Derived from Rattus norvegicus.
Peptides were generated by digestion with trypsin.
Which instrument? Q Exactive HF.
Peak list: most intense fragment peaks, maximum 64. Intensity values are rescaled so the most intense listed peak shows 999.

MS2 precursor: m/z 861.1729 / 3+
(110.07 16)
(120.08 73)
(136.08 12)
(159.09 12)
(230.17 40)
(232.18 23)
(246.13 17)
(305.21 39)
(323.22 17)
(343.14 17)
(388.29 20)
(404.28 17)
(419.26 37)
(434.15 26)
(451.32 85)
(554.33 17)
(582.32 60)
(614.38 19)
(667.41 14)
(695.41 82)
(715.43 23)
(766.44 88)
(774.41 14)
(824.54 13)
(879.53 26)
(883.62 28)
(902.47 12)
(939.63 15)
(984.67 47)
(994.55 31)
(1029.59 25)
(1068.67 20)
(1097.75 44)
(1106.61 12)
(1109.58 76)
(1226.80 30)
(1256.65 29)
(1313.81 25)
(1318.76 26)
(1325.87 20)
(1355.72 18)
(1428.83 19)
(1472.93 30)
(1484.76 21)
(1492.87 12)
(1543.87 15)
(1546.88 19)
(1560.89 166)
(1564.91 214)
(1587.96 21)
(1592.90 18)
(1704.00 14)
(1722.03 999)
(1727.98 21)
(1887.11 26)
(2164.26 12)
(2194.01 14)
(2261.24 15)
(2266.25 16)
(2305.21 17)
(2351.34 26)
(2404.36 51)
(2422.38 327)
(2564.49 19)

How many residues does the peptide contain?
The peptide has 14 residues.

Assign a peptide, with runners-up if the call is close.
#1 (tmtpro)-NYIALDDFVELTK(tmtpro)K(tmtpro) (prob. 99%)

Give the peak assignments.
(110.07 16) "n/a"
(120.08 73) "F immonium"
(136.08 12) "Y immonium"
(159.09 12) "n/a"
(230.17 40) "n/a"
(232.18 23) "n/a"
(246.13 17) "n/a"
(305.21 39) "whole tag"
(323.22 17) "n/a"
(343.14 17) "n/a"
(388.29 20) "n/a"
(404.28 17) "n/a"
(419.26 37) "b(1)+"
(434.15 26) "n/a"
(451.32 85) "y(1)+"
(554.33 17) "a(2)+"
(582.32 60) "b(2)+"
(614.38 19) "n/a"
(667.41 14) "a(3)+"
(695.41 82) "b(3)+"
(715.43 23) "n/a"
(766.44 88) "b(4)+"
(774.41 14) "n/a"
(824.54 13) "n/a"
(879.53 26) "b(5)+"
(883.62 28) "y(2)+"
(902.47 12) "n/a"
(939.63 15) "n/a"
(984.67 47) "y(3)+"
(994.55 31) "b(6)+"
(1029.59 25) "n/a"
(1068.67 20) "n/a"
(1097.75 44) "y(4)+"
(1106.61 12) "n/a"
(1109.58 76) "b(7)+"
(1226.80 30) "y(5)+"
(1256.65 29) "b(8)+"
(1313.81 25) "n/a"
(1318.76 26) "n/a"
(1325.87 20) "y(6)+"
(1355.72 18) "b(9)+"
(1428.83 19) "n/a"
(1472.93 30) "y(7)+"
(1484.76 21) "b(10)+"
(1492.87 12) "n/a"
(1543.87 15) "n/a"
(1546.88 19) "n/a"
(1560.89 166) "n/a"
(1564.91 214) "n/a"
(1587.96 21) "y(8)+"
(1592.90 18) "n/a"
(1704.00 14) "n/a"
(1722.03 999) "n/a"
(1727.98 21) "n/a"
(1887.11 26) "y(11)+"
(2164.26 12) "n/a"
(2194.01 14) "n/a"
(2261.24 15) "n/a"
(2266.25 16) "n/a"
(2305.21 17) "n/a"
(2351.34 26) "n/a"
(2404.36 51) "n/a"
(2422.38 327) "n/a"
(2564.49 19) "n/a"